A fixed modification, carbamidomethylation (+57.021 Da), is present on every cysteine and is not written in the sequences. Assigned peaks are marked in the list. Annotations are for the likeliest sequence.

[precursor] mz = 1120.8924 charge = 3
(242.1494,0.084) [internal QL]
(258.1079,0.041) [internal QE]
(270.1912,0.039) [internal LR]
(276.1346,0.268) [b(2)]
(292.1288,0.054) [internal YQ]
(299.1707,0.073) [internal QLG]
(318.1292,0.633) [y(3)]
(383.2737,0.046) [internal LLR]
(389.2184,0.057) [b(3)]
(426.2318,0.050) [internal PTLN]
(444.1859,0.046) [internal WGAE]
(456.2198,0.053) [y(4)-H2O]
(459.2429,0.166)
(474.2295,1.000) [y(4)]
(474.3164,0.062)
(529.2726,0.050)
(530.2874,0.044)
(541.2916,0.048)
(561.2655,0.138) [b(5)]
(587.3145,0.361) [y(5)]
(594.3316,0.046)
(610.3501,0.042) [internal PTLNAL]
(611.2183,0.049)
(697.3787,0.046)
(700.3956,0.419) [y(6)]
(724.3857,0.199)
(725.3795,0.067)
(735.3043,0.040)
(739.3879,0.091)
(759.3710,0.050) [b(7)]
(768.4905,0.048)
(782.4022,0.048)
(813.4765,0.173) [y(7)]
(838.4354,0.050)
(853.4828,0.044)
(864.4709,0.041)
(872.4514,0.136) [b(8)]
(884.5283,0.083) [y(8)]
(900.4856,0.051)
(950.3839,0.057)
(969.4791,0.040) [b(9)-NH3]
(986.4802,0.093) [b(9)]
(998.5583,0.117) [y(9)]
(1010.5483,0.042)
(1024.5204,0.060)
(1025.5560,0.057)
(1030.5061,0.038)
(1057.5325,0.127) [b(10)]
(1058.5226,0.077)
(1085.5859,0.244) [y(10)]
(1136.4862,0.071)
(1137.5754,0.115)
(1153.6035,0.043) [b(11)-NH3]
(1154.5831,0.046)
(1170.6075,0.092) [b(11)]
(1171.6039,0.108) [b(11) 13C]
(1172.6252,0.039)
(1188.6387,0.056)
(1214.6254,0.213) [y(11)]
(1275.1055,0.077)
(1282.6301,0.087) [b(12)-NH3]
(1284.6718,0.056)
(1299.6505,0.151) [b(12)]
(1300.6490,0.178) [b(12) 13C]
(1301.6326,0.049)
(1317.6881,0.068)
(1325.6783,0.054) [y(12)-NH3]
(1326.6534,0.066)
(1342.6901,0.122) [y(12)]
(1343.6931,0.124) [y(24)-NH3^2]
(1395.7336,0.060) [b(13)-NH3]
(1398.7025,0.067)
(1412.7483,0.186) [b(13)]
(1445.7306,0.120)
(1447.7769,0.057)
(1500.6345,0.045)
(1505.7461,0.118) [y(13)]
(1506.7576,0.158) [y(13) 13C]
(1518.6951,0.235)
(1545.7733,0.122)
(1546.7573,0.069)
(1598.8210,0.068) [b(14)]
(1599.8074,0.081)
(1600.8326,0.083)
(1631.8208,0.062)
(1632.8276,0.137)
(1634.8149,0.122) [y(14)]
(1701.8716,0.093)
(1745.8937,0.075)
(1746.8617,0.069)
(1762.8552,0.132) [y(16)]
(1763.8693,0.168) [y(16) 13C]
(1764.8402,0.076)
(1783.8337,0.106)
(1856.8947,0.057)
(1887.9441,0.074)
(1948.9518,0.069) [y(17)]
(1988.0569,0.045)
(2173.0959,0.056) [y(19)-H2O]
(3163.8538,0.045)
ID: FQLGDPTLNALEIWGAEYQESNALLLRPSD
Match probability: 99%
Calculated monoisotopic mass: 3359.6674 Da | Bond coverage: 23 of 29 | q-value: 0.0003 | Residues the ladder does not order: F1-Q2, G4-D5, P6-T7, G15-A16, P28-D30

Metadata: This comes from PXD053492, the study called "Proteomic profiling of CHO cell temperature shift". Sample source (organism): Cricetulus griseus. Sample conditions: strain: CHO-K1 (monoclonal antibody producing); material: cells; medium: SFM-II; treatment: temperature shift to 31 °C. Digested with trypsin. Instrument: Orbitrap Eclipse; fragmentation: HCD.